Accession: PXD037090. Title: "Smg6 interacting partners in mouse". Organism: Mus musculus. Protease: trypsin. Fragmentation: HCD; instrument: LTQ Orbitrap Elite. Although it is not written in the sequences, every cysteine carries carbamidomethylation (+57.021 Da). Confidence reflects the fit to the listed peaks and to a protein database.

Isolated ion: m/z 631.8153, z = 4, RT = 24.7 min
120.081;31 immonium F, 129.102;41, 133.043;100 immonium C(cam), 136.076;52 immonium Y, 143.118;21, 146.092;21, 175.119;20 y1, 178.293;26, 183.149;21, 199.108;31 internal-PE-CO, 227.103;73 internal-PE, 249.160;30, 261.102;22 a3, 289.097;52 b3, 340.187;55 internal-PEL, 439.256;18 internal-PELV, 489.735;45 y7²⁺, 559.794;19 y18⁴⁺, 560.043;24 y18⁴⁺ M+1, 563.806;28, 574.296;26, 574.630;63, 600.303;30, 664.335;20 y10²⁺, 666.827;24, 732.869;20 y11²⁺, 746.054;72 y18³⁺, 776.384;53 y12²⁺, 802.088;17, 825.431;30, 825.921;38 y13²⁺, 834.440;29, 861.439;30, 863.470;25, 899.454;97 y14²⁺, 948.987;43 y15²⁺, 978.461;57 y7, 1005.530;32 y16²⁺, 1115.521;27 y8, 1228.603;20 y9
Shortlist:
  AGCPELVFVSHVIHPCHFYVR: 99%
Elemental formula: C116H170N32O28S2
Intensity explained: 69%
Bonds covered: 12 of 20
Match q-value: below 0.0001
Protein: RING finger protein 17 (Rnf17, Q99MV7)